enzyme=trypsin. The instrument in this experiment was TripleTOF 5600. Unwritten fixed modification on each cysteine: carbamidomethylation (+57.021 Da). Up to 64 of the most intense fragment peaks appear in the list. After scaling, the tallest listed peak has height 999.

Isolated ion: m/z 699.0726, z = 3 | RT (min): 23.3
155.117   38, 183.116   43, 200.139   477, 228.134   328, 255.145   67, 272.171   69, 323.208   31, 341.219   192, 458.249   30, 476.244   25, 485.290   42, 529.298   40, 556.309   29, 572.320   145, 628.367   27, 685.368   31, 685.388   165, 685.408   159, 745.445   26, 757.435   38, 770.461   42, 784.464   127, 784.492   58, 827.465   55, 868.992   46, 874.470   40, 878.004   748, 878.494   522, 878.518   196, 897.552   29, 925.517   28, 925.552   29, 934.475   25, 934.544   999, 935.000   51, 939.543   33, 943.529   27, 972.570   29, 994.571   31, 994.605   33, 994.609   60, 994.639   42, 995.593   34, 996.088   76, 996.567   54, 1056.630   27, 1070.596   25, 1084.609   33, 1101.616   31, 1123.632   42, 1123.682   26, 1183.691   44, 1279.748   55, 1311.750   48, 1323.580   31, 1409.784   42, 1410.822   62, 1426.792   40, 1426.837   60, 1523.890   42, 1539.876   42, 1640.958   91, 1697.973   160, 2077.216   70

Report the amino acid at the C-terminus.
It is arginine (R).

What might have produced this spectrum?
NILGGTIFREPIVISNVPR
Chance of being right: 0.99

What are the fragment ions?
272.171 y2, 485.290 y4, 572.320 y5, 685.408 y6, 784.464 y7, 897.552 y8, 994.605 y9, 1123.632 y10, 1279.748 y11, 1426.837 y12, 1539.876 y13, 770.461 y13^2+, 1640.958 y14, 1697.973 y15, 878.004 y16^2+, 934.544 y17^2+, 228.134 b2, 341.219 b3, 556.309 b6, 972.570 b9, 1101.616 b10, 1311.750 b12, 1410.822 b13, 1523.890 b14, 255.145 y2-NH3, 1409.784 y12-NH3, 868.992 y16-H2O^2+, 925.552 y17-H2O^2+, 323.208 b3-H2O, 200.139 a2

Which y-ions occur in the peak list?
y2, y4, y5, y6, y7, y8, y9, y10, y11, y12, y13, y14, y15, y16 and y17.

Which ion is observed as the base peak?
mz=934.544; ion=y17^2+; description=the last 17 residues (LGGTIFREPIVISNVPR), charge 2+

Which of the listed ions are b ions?
b2, b3, b6, b9, b10, b12, b13 and b14.